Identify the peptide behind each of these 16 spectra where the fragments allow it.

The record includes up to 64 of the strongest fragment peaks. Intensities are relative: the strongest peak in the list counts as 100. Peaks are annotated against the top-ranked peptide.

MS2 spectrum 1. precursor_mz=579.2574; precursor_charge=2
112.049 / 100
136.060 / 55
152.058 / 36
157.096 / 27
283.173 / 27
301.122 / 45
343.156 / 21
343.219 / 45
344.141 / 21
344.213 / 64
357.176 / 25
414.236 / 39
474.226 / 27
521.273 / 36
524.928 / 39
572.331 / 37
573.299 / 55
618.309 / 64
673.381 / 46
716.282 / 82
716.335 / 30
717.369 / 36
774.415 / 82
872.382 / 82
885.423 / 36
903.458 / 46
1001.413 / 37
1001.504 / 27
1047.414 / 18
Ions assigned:
716.282	y(6)
872.382	y(8)
1001.413	y(9)
157.096	b(2)
343.156	b(4)
618.309	y(6)-H3PO4
717.369	y(7)-H3PO4
Hits:
#1 GVEGVTSVS[Phospho]DK 0.40
#2 GVEGVTS[Phospho]VSDK 0.25
#3 GVEGVT[Phospho]SVSDK 0.20
The doubt is over which residue is modified.
Protein: Osmotically-inducible protein Y (osmY, P0AFH8) | Location: 108-118 | Taxon: Escherichia coli | Observed mass: 1156.500 Da

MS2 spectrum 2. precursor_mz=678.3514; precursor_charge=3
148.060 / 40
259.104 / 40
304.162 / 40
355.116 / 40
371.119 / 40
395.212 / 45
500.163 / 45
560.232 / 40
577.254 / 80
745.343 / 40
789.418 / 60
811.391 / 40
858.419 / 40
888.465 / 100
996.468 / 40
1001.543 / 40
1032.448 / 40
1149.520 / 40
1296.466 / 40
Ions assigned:
304.162	y(2)
577.254	y(5)
789.418	y(7)
395.212	y(7)^2
888.465	y(8)
1001.543	y(9)
745.343	b(7)
858.419	b(8)
560.232	y(5)-NH3
Hits:
#1 QTDELTGLSSLVVLDSAER 0.90
Error: -0.0 ppm | Bonds covered: 7 of 18 | Protein: DNA-directed RNA polymerase subunit beta' (rpoC, P0A8T8) | Location: 1049-1067 | Taxon: Escherichia coli | Observed mass: 2032.032 Da | Stretches of unproven order: Q1-G7, V13-L14, D15-A17, E18-R19

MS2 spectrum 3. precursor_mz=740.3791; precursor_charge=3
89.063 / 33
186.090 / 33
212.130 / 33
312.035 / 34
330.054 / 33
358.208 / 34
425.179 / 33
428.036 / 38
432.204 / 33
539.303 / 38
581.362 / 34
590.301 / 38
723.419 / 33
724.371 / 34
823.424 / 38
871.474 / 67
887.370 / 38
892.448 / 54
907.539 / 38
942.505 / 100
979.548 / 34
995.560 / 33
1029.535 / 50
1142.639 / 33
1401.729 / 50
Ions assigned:
358.208	y(3)
871.474	y(9)
942.505	y(10)
1029.535	y(11)
1142.639	y(12)
186.090	b(2)
724.371	b(7)-H3PO4
979.548	b(10)-H3PO4
Hits:
#1 GQPS[Phospho]KPFVGVLSAGINAASPNK 0.90
Error: +0.3 ppm | Bonds covered: 6 of 21 | Protein: Maltose/maltodextrin-binding periplasmic protein (malE, P0AEY0) | Location: 278-299 | Taxon: Escherichia coli | Observed mass: 2218.115 Da | Stretches of unproven order: G1-Q2, P3-V10, G14-S19, P20-K22

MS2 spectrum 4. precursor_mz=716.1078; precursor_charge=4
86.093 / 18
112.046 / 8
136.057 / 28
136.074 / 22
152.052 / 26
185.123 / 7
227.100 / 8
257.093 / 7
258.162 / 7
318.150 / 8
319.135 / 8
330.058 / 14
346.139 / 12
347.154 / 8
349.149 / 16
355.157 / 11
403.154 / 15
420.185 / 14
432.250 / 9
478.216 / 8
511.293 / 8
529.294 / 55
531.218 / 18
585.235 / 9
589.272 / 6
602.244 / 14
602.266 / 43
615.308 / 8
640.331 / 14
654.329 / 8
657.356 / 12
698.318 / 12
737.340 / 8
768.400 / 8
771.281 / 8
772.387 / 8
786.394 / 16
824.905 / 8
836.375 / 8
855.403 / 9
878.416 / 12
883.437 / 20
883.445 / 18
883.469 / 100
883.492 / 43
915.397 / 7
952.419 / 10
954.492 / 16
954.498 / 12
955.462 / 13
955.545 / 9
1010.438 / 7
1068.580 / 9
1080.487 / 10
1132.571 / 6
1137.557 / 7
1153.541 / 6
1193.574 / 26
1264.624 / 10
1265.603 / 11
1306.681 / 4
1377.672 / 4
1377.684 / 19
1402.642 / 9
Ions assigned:
432.250	y(4)
529.294	y(5)
657.356	y(6)
883.445	y(8)
954.492	y(9)
346.139	b(3)
403.154	b(4)
531.218	b(5)
602.266	b(6)
786.394	b(8)
1080.487	b(10)
1402.642	b(13)
511.293	y(5)-H2O
640.331	y(6)-NH3
768.400	y(7)-H2O
585.235	b(6)-NH3
698.318	b(7)-NH3
318.150	a(3)
349.149	YGQ internal
136.074	immonium Y
Hits:
#1 [Gln->pyro-Glu]-QAYGQALAMYHGQTYQIAPEQPLGDK 0.90
Error: +18.5 ppm | Bonds covered: 12 of 25 | Protein: Intermembrane phospholipid transport system binding protein MlaC (mlaC, P0ADV7) | Location: 103-128 | Taxon: Escherichia coli | Observed mass: 2860.402 Da | Stretches of unproven order: Q1-Y3, L7-A8, M9-Y10, H11-Q13, T14-I17, P19-E20, L23-K26

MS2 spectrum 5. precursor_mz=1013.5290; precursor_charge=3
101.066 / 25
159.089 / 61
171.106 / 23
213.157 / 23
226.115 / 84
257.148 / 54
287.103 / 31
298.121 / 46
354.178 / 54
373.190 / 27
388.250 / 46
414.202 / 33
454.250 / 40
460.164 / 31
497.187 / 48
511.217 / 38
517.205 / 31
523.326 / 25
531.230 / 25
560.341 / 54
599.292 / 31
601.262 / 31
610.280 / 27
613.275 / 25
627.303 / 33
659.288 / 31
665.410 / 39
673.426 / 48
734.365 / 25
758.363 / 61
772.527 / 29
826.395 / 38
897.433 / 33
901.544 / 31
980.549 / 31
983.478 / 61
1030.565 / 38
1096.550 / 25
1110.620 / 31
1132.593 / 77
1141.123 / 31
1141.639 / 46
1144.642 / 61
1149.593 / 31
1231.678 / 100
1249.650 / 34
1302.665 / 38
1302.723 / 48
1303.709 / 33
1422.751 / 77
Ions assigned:
388.250	y(3)
560.341	y(5)
673.426	y(6)
901.544	y(8)
1030.565	y(9)
1144.642	y(10)
1231.678	y(11)
1302.665	y(12)
1141.123	y(21)^2
414.202	b(4)
627.303	b(6)
758.363	b(7)
983.478	b(9)
1096.550	b(10)
1422.751	b(14)
1132.593	y(21)-NH3^2
511.217	b(5)-NH3
610.280	b(6)-NH3
1249.650	b(12)-NH3
287.103	DGN internal
159.089	immonium W
Hits:
#1 LQDGNVMPQLGLGVWQASNEEVITAIQK 0.90
Error: +3.6 ppm | Bonds covered: 14 of 27 | Protein: Methylglyoxal reductase DkgA (dkgA, Q8XBT6) | Location: 9-36 | Taxon: Escherichia coli | Observed mass: 3037.565 Da | Stretches of unproven order: L1-G4, N5-V6, P8-Q9, G11-V14, W15-Q16, E21-V22, T24-A25, I26-K28

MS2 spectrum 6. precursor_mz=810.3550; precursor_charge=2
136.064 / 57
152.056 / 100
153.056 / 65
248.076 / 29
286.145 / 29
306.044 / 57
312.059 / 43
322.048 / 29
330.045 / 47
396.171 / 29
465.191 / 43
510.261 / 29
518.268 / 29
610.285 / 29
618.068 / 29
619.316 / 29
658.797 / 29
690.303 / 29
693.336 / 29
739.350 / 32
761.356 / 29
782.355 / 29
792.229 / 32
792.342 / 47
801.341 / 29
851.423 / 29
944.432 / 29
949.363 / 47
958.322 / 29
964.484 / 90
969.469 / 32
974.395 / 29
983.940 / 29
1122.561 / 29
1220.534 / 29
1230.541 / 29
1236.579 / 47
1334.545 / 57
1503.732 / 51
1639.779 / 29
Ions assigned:
619.316	y(6)
782.355	y(7)
949.363	y(8)
1220.534	y(11)
1334.545	y(12)
286.145	b(3)
964.484	y(9)-H3PO4
1122.561	y(11)-H3PO4
1236.579	y(12)-H3PO4
761.356	precursor-H3PO4^2
801.341	precursor-H2O^2
Hits:
#1 DAVNGTIS[Phospho]YTNEAGK 0.85
Error: +4.8 ppm | Bonds covered: 5 of 14 | Protein: Malate synthase A (aceB, P08997) | Location: 138-152 | Taxon: Escherichia coli | Observed mass: 1618.695 Da | Stretches of unproven order: D1-V3, G5-I7, T10-K15

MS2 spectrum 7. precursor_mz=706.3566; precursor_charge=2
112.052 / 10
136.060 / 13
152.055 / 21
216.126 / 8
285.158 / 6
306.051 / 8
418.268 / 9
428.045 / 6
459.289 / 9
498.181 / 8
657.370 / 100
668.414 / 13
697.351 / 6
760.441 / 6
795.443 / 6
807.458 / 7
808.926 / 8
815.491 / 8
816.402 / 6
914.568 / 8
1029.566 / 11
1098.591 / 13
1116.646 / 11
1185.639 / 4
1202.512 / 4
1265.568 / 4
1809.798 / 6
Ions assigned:
418.268	y(4)
668.414	y(6)
815.491	y(7)
1029.566	y(9)
1265.568	b(11)
1098.591	y(10)-H3PO4
285.158	b(3)-H3PO4
657.370	precursor-H3PO4^2
697.351	precursor-H2O^2
Hits:
#1 SKS[Phospho]DVFHLGLTK 0.85
#2 S[Phospho]KSDVFHLGLTK 0.10
The doubt is over which residue is modified.
Error: +5.5 ppm | Bonds covered: 5 of 11 | Protein: Uridine phosphorylase (udp, P12758) | Location: 2-13 | Taxon: Escherichia coli | Observed mass: 1410.699 Da | Stretches of unproven order: S1-S3, D4-V5, H7-L8, G9-T11

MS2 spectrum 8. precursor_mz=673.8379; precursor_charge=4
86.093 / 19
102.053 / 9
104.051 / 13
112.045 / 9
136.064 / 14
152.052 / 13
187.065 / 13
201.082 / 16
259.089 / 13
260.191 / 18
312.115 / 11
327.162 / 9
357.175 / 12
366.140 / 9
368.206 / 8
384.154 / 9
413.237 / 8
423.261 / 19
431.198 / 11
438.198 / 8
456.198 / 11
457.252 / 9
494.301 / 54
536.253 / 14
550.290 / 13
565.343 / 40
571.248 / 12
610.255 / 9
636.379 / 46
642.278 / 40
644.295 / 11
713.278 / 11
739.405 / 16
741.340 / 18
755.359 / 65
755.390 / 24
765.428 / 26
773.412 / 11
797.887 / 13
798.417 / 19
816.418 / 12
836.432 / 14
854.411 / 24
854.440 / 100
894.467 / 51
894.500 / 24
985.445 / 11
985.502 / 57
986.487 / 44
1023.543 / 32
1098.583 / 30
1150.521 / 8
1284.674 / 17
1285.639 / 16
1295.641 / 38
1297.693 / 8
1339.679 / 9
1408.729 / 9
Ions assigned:
423.261	y(3)
494.301	y(4)
565.343	y(5)
636.379	y(6)
765.428	y(7)
894.467	y(8)
1295.641	y(13)
1408.729	y(14)
797.887	y(16)^2
571.248	b(5)
642.278	b(6)
755.359	b(7)
854.411	b(8)
836.432	b(8)-H2O
431.198	MIGE internal
104.051	immonium M
Hits:
#1 DPQTEAIVMIGEIGGSAEEEAAAYIK 0.90
Error: +10.2 ppm | Bonds covered: 13 of 25 | Protein: Succinate--CoA ligase [ADP-forming] subunit alpha (sucD, P0AGF1) | Location: 198-223 | Taxon: Escherichia coli | Observed mass: 2691.322 Da | Stretches of unproven order: D1-E5, M9-I10, G11-E12, G14-E18, Y24-K26

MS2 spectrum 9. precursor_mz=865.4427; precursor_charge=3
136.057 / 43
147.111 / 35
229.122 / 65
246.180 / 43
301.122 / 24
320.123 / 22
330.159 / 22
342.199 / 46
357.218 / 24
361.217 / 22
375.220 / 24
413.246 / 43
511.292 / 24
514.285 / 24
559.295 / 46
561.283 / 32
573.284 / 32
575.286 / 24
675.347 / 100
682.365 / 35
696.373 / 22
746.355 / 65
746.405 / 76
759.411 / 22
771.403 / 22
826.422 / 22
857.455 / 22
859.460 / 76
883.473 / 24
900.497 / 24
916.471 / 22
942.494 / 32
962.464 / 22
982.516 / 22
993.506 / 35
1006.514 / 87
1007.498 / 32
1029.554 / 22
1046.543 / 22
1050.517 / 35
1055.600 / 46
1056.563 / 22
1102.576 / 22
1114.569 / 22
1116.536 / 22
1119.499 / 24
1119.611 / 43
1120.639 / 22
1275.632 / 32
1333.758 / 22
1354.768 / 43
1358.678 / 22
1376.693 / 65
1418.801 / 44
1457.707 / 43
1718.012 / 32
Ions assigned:
147.111	y(1)
246.180	y(2)
375.220	y(3)
561.283	y(5)
746.355	y(7)
859.460	y(8)
229.122	b(2)
342.199	b(3)
413.246	b(4)
514.285	b(5)
357.218	y(3)-H2O
1457.707	b(14)-H2O
Hits:
#1 LDIATGETVEFAEVLM[Oxidation]IANGEEVK 0.90
Error: +8.8 ppm | Bonds covered: 10 of 23 | Protein: Large ribosomal subunit protein bL21 (rplU, P0AG49) | Location: 25-48 | Taxon: Escherichia coli | Observed mass: 2593.306 Da | Stretches of unproven order: L1-D2, G6-M16, A18-N19, G20-E21

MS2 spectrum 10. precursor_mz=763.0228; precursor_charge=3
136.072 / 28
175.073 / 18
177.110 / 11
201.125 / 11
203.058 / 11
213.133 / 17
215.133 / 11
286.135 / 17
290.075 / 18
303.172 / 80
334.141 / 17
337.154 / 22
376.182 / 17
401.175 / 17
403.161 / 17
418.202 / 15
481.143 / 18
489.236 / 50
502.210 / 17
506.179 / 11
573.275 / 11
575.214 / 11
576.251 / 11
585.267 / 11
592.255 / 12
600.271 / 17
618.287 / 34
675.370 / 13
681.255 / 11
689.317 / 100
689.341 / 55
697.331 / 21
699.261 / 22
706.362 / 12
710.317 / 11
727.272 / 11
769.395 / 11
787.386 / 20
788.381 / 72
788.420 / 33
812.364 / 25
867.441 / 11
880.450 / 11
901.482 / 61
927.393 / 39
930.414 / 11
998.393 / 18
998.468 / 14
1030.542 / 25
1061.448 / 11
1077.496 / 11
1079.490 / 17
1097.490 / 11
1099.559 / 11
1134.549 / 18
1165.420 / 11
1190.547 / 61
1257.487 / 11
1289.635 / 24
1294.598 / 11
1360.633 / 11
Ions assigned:
303.172	y(2)
418.202	y(3)
489.236	y(4)
618.287	y(5)
689.317	y(6)
788.381	y(7)
901.482	y(8)
1190.547	y(10)
1289.635	y(11)
1360.633	y(12)
699.261	b(6)
998.393	b(9)
1097.490	b(10)
1257.487	b(11)
401.175	y(3)-NH3
600.271	y(5)-H2O
1077.496	y(19)-H2O^2
681.255	b(6)-H2O
175.073	a(2)
334.141	DAF internal
376.182	FLD internal
403.161	C[Carbamidomethyl]EL internal
Hits:
#1 DSYDAFLDAVC[Carbamidomethyl]ELVAEADQR 0.99
Error: +15.5 ppm | Bonds covered: 12 of 19 | Protein: N-acetyl-D-glucosamine kinase (nagK, Q8X8E1) | Location: 34-53 | Taxon: Escherichia coli | Observed mass: 2286.047 Da | Stretches of unproven order: D1-F6, L7-D8, Q19-R20

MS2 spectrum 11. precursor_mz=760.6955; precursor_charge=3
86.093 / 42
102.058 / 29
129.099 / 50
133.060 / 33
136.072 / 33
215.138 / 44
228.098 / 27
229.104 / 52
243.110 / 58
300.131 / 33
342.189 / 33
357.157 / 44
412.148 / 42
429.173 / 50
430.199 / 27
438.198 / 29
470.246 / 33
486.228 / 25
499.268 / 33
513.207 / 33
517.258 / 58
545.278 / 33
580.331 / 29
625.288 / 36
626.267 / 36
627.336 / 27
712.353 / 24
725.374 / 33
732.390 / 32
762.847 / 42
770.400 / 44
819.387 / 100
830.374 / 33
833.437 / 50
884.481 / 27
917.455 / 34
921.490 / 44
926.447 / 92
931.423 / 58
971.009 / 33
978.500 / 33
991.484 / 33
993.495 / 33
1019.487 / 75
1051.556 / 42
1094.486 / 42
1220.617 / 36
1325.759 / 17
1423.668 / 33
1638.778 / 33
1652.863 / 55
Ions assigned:
830.374	y(7)
931.423	y(8)
1094.486	y(9)
762.847	y(13)^2
819.387	y(14)^2
926.447	y(16)^2
1019.487	y(18)^2
243.110	b(3)
300.131	b(4)
429.173	b(5)
517.258	y(5)-H2O
732.390	y(7)-H3PO4
833.437	y(8)-H3PO4
770.400	y(14)-H3PO4^2
1652.863	y(15)-H3PO4
917.455	y(16)-H2O^2
412.148	b(5)-NH3
625.288	b(7)-H2O
215.138	TI internal
Hits:
#1 AGNGETILTSELYTS[Phospho]KTSAEK 0.40
#2 AGNGETILTSELYTSKTS[Phospho]AEK 0.35
#3 AGNGETILTSELYTSKT[Phospho]SAEK 0.15
The doubt is over which residue is modified.
Protein: UPF0339 protein YegP (yegP, P76402) | Location: 21-41 | Taxon: Escherichia coli | Observed mass: 2279.065 Da

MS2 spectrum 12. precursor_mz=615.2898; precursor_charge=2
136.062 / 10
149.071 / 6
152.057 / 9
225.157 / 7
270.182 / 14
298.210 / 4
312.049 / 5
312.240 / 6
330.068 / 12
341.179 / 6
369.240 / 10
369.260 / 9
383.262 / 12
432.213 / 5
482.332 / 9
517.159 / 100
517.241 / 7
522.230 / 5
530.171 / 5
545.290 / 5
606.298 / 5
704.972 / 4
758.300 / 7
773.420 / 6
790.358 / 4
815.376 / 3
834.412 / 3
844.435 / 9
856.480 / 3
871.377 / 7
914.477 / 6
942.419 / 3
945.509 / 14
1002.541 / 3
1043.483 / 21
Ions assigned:
758.300	y(6)
871.377	y(7)
942.419	y(8)
1043.483	y(9)
522.230	y(9)^2
432.213	y(4)-H3PO4
545.290	y(5)-H3PO4
844.435	y(8)-H3PO4
341.179	b(4)-H2O
Hits:
#1 SVTAIDIS[Phospho]SEK 0.50
#2 SVTAIDISS[Phospho]EK 0.45
The doubt is over which residue is modified.
Protein: Galactitol 1-phosphate 5-dehydrogenase (gatD, P0A9S4) | Location: 187-197 | Taxon: Escherichia coli | Observed mass: 1228.565 Da

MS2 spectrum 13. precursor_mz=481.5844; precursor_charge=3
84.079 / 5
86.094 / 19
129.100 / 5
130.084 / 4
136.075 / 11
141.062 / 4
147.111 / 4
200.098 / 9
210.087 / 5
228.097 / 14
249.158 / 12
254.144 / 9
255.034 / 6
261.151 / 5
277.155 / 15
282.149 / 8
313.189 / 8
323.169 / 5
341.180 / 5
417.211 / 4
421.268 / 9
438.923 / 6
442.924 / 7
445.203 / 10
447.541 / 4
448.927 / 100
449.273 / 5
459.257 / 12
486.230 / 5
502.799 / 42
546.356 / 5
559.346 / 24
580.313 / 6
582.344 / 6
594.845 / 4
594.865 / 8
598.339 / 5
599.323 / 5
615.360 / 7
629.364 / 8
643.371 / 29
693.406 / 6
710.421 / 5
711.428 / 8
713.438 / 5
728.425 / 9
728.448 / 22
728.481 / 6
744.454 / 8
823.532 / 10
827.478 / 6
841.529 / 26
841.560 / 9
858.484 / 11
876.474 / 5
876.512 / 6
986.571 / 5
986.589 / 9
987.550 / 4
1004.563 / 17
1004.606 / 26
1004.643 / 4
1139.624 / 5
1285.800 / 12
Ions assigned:
147.111	y(1)
261.151	y(2)
459.257	y(4)
615.360	y(5)
728.448	y(6)
841.529	y(7)
421.268	y(7)^2
1004.606	y(8)
502.799	y(8)^2
559.346	y(9)^2
594.865	y(10)^2
255.034	b(2)
130.084	y(1)-NH3
598.339	y(5)-NH3
710.421	y(6)-H2O
711.428	y(6)-NH3
986.571	y(8)-H2O
987.550	y(8)-NH3
629.364	y(11)-H3PO4^2
228.097	b(3)-H3PO4
341.180	b(4)-H3PO4
448.927	precursor-H3PO4^3
277.155	IY internal
86.094	immonium L/I
136.075	immonium Y
Hits:
#1 SS[Phospho]AIYLLRPTNK 0.70
#2 S[Phospho]SAIYLLRPTNK 0.25
The doubt is over which residue is modified.
Protein: PTS system galactitol-specific EIIA component (gatA, P69814) | Location: 70-81 | Taxon: Escherichia coli | Observed mass: 1441.731 Da

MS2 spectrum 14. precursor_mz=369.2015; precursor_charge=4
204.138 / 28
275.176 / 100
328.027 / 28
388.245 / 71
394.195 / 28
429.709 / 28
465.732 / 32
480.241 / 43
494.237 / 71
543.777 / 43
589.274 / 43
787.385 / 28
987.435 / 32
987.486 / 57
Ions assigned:
204.138	y(2)
275.176	y(3)
787.385	b(8)
394.195	b(8)^2
429.709	b(9)^2
494.237	b(10)^2
543.777	b(11)^2
Hits:
#1 GVHEGHVAAEVIAGK 0.90
Error: +2.2 ppm | Bonds covered: 6 of 14 | Protein: Dihydrolipoyl dehydrogenase (lpdA, P0A9P2) | Location: 324-338 | Taxon: Escherichia coli | Observed mass: 1472.777 Da | Stretches of unproven order: G1-A8, G14-K15

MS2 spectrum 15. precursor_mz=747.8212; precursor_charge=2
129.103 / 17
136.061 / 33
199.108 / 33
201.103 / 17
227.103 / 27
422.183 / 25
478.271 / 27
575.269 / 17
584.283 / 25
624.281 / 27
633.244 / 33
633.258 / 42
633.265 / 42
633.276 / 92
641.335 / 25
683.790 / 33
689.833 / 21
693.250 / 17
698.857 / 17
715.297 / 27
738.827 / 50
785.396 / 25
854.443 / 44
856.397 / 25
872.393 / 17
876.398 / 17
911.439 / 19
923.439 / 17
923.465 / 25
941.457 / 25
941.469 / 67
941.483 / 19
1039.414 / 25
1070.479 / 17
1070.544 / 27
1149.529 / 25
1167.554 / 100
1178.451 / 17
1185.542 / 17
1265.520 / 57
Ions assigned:
478.271	y(4)
641.335	y(5)
785.396	y(7)
1039.414	y(9)
1265.520	y(11)
633.265	y(11)^2
683.790	y(12)^2
941.457	y(9)-H3PO4
1070.479	y(10)-H3PO4
1167.554	y(11)-H3PO4
584.283	y(11)-H3PO4^2
Hits:
#1 GATPES[Phospho]SGSYGFVR 0.60
#2 GATPESS[Phospho]GSYGFVR 0.35
The doubt is over which residue is modified.
Protein: Antigen 43 (flu, P39180) | Location: 764-777 | Taxon: Escherichia coli | Observed mass: 1493.628 Da

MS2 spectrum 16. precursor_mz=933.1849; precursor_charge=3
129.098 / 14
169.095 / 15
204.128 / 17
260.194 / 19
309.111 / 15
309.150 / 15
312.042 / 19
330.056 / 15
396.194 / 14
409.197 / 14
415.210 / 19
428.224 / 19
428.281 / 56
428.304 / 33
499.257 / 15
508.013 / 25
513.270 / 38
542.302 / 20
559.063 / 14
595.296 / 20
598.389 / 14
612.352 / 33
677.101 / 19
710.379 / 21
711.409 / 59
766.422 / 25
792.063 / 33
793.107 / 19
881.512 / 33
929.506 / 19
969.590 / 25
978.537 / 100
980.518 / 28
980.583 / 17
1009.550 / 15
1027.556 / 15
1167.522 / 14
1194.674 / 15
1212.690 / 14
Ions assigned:
260.194	y(2)
428.281	y(4)
598.389	y(6)
969.590	y(10)
1212.690	y(13)
499.257	b(5)
711.409	b(7)
881.512	b(9)
1009.550	b(10)
1194.674	y(13)-H2O
Hits:
#1 ALQADIVAVQSQVVYGSVGNSIAVPAIK 0.90
Error: -2.0 ppm | Bonds covered: 9 of 27 | Protein: Pyridoxine/pyridoxal/pyridoxamine kinase (pdxK, Q8XBL0) | Location: 13-40 | Taxon: Escherichia coli | Observed mass: 2796.533 Da | Stretches of unproven order: A1-D5, I6-V7, A8-V9, S11-Y15, G16-V18, G19-I22, A23-V24, P25-A26, I27-K28

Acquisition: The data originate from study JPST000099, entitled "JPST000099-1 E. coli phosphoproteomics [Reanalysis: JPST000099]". The sample was obtained from Escherichia coli. The peptides result from digestion with trypsin. The mass spectrometer was TripleTOF 5600.